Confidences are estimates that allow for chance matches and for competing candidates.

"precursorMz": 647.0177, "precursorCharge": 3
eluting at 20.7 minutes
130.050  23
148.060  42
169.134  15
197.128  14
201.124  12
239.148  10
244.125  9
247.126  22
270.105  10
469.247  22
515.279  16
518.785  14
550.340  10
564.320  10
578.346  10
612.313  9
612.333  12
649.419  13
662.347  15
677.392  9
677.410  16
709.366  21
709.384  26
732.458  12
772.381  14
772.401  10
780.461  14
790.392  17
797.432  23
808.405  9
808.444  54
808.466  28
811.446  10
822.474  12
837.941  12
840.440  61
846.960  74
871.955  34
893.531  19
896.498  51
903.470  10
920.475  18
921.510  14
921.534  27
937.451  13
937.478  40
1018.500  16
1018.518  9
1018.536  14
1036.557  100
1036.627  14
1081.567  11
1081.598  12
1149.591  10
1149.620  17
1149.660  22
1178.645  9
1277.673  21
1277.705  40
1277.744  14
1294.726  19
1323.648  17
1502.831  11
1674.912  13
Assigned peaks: 148.060 is y1 +E, 247.126 is y2 +V, 662.347 is y6, 790.392 is y7 +Q, 903.470 is y8 +I, 1018.500 is y9 +D, 871.955 is y15++, 920.475 is y16++ +P, 197.128 is b2 +VP, 564.320 is b5 +PRN, 677.410 is b6 +L, 808.444 is b7 +M, 921.534 is b8 +I, 1036.557 is b9 +D, 518.785 is b9++, 1149.660 is b10 +I, 1277.705 is b11 +Q, 811.446 is b14++ +KDT, 846.960 is b15++ +A, 896.498 is b16++ +V, 130.050 is y1-H2O, 772.381 is y7-H2O, 1018.536 is b9-H2O, 1502.831 is b13-H2O, 1674.912 is b15-H2O, 837.941 is b15-H2O++, 169.134 is a2, 649.419 is a6, 780.461 is a7, 893.531 is a8, 244.125 is internal KD, 515.279 is internal RNLM, 578.346 is internal PPRNL, 612.333 is internal PRNLM, 709.384 is internal PPRNLM
Assignment: VPPRNLMIDIQKDTAVE
How sure: 99%
Other contenders: n/a
Molecular formula: C84H143N23O27S; Calculated monoisotopic mass: 1938.0244 Da; Mass error: +3.5 ppm; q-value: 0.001; Protein match: Cell adhesion molecule 1 (CADM1, Q9BY67); Residues: 142-158; Organism: Homo sapiens; Measured neutral mass: 1938.031 Da

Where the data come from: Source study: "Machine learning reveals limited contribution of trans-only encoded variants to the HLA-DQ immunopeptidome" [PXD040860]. The origin of the sample is Homo sapiens. Conditions of this sample: run type: fraction series; strain: IHW09013; material: HLA-homozygous B lymphoblastoid cells; medium: RPMI with 15% fetal bovine serum and sodium pyruvate; extract: HLA-DQ-bound peptides (SPVL3 antibody affinity eluate); fraction: RP-HPLC fraction 22. These peptides were analyzed without prior protease digestion. The instrument in this experiment was TripleTOF 5600.